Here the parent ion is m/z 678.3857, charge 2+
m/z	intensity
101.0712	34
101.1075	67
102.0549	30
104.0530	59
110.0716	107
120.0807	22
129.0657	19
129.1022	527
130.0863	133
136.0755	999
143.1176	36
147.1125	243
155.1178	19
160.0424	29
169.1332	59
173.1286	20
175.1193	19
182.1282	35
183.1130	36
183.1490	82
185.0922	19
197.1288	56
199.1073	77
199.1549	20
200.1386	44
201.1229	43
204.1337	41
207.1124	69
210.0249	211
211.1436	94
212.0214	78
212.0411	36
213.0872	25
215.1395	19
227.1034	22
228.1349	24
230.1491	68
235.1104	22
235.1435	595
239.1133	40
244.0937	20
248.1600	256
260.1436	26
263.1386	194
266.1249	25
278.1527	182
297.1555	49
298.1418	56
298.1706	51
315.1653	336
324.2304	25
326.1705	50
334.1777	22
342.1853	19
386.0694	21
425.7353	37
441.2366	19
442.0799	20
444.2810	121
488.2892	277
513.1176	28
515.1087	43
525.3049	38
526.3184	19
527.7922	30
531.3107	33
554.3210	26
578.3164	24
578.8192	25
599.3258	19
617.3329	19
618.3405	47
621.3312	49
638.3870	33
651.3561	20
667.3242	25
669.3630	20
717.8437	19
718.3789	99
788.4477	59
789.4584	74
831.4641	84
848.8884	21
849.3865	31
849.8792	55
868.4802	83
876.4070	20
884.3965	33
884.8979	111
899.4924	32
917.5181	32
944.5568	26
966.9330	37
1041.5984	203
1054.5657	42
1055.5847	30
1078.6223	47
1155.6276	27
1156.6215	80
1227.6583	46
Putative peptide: KADPIITEPIMK
Conf.: secure, 99%
Mods: none | Intensity explained: 40% | Bond coverage: 10 of 11 | Measured neutral mass: 1354.757 Da | Order taken from the database: P9-I10
Matched peaks:
y1-H2O: 129.1022
b3: 315.1653
y4: 488.2892
y1: 147.1125
y9: 1041.5984
y2: 278.1527
y1-NH3: 130.0863
y6: 718.3789
y7: 831.4641
b8: 868.4802
y10: 1156.6215
a1: 101.1075
immonium M: 104.0530
b3-NH3: 298.1418
DPI internal: 326.1705
b3-H2O: 297.1555
b10: 1078.6223
y11: 1227.6583
b2: 200.1386
b5: 525.3049
b8-H2O^2+: 425.7353
b2-NH3: 183.1130
b2-H2O: 182.1282
b6: 638.3870
immonium E: 102.0549
y8: 944.5568
y2-H2O: 260.1436
PIITE internal: 554.3210
PII internal: 324.2304
y10^2+: 578.8192
PIM internal: 342.1853
y5: 617.3329
ITEP internal: 441.2366
y5-H2O: 599.3258

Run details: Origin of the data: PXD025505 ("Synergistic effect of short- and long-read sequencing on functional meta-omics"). Sample conditions: organism: human gut metagenome; material: feces; clinical group: healthy; extract: protein fraction from sequential DNA/RNA/protein extraction, in-gel tryptic digest. The enzyme used for digestion was trypsin. The mass spectrometer was Q Exactive HF.